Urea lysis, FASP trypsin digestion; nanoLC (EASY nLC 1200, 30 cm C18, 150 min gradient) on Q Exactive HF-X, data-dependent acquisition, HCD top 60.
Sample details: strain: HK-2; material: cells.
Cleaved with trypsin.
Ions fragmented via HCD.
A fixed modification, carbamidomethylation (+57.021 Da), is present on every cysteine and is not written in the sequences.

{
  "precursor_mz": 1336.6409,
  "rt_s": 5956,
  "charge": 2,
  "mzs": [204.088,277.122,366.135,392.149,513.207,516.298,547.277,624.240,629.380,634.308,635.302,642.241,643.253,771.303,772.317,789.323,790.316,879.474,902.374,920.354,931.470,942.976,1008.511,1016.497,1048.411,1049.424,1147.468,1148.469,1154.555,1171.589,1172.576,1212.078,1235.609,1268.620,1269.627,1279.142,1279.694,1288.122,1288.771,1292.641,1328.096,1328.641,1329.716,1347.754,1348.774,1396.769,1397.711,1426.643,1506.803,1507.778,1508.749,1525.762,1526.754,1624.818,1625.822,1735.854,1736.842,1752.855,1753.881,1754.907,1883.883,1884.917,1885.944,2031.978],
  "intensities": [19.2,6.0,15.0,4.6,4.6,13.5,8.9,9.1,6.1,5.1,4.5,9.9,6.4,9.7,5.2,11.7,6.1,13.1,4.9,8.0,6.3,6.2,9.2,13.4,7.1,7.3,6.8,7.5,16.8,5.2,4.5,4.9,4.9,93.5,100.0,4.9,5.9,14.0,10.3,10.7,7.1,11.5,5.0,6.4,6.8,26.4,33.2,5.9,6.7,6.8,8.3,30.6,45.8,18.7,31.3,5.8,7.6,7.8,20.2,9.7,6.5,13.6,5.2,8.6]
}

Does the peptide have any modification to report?
No, there is none to report.

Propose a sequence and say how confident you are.
SYDFEFMQVEKPYESYIGANVR [99%]

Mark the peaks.
y5 (516.298) | y6 (629.380) | y8 (879.474) | y9 (1008.511) | y10 (1171.589) | y11 (1268.620) | y13 (1525.762) | y14 (1624.818) | b3 (366.135) | b4 (513.207) | b5 (642.241) | b6 (789.323) | b7 (920.354) | b8 (1048.411) | b9 (1147.468) | y10-NH3 (1154.555) | y13-H2O (1507.778) | y13-NH3 (1508.749) | y15-NH3 (1735.854) | b5-H2O (624.240) | b6-H2O (771.303) | parent-NH3^2 (1328.096) | internal DFE (392.149) | b9 M+1 (1148.469) | y11 M+1 (1269.627) | y13 M+1 (1526.754) | y14 M+1 (1625.822)

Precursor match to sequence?
Theory gives m/z 1336.6205; the error is then +15.3 ppm.

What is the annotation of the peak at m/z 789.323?
m/z 789.323, ion b6, the first 6 residues (SYDFEF), charge 1+.